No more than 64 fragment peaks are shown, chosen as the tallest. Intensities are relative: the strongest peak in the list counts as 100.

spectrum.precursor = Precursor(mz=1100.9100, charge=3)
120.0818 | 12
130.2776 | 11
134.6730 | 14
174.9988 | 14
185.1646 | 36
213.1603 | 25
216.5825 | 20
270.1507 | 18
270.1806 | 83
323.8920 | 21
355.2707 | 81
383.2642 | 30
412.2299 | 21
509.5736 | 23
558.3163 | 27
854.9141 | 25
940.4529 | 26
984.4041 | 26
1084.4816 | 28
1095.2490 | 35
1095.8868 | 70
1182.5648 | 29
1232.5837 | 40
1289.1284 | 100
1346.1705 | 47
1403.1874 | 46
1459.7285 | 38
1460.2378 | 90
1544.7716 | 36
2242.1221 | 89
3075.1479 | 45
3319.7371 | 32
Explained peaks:
imm(F)	120.0818
a_2	185.1646
b_2	213.1603
b_3	270.1806
a_4	355.2707
b_4	383.2642
y_3	412.2299
y_21(2+)	1232.5837
y_22(2+)	1289.1284
y_24(2+)	1403.1874
y_25(2+)	1459.7285
y_25(2+) isotope	1460.2378
y_27(2+)	1544.7716
Best candidate: LVGILDILDEEN[Deamidated]RLPQPSDQHFTSAVHQK (confidence 40%); LVGILDILDEENRLPQPSDQ[Deamidated]HFTSAVHQK (confidence 30%); LVGILDILDEENRLPQ[Deamidated]PSDQHFTSAVHQK (confidence 15%)
The peaks do not settle the modification site.
Protein's organism: Homo sapiens
Neutral mass: 3299.708 Da

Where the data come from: Sample from Homo sapiens. Proteins were cut into peptides with trypsin. Precursors were fragmented using HCD.